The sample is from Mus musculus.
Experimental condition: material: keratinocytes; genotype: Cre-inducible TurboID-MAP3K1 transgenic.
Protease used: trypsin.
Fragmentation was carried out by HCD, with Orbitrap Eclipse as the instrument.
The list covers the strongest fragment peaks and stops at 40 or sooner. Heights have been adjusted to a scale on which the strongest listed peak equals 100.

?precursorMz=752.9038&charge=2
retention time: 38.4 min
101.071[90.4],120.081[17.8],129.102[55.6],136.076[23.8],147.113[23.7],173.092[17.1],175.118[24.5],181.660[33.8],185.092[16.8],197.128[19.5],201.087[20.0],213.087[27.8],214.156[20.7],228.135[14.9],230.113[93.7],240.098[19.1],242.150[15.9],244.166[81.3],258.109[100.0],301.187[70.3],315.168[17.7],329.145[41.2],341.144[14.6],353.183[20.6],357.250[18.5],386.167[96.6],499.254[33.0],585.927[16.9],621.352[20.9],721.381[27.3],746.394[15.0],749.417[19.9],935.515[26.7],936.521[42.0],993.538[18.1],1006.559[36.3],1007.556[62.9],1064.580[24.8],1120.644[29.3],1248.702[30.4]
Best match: (cam)-AEQLASVQYTLPK (0.50) or AE(cam)QLASVQYTLPK (0.20) or something else (0.30)
Same sequence; the site is what is uncertain.
Measured neutral mass: 1503.793 Da
What each peak is, assuming the first: 147.11 is y1 | 244.17 is y2 | 357.25 is y3 | 749.42 is y6 | 935.52 is y8 | 1006.56 is y9 | 258.11 is b2 | 386.17 is b3 | 499.25 is b4 | 129.10 is y1-18 | 240.10 is b2-18 | 101.07 is a1 | 230.11 is a2 | 214.16 is int(QL-28) | 228.14 is int(VQ) | 242.15 is int(QL) | 315.17 is int(SVQ) | 136.08 is imm Y